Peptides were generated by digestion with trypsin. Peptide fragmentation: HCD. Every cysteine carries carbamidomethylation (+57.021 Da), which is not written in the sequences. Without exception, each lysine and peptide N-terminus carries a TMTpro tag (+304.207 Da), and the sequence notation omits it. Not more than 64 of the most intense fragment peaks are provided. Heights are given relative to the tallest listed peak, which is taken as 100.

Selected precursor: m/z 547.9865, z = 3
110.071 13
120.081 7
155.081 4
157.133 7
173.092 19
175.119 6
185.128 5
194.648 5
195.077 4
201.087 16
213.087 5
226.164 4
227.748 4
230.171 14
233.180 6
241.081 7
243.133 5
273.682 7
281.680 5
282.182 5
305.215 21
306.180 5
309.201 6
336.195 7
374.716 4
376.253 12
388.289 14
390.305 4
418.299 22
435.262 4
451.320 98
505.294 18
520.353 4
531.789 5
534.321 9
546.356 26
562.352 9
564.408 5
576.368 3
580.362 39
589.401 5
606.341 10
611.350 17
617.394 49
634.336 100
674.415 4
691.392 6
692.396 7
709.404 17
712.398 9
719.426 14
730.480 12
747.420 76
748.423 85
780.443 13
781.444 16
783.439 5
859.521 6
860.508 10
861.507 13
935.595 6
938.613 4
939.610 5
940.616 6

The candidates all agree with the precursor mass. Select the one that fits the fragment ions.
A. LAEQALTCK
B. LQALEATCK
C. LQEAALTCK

B; LQALEATCK. Matched b and y ions stand at 6 for A, 11 for B and 7 for C.

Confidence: 99%
Fragment assignments:
- 451.320: y1
- 617.394: b3
- 546.356: b2
- 418.299: b1
- 305.215: tag ion
- 611.350: y2
- 730.480: b4
- 712.398: y3
- 859.521: b5
- 783.439: y4
- 306.180: y2++
- 589.401: a3
- 390.305: a1
- 226.164: y1++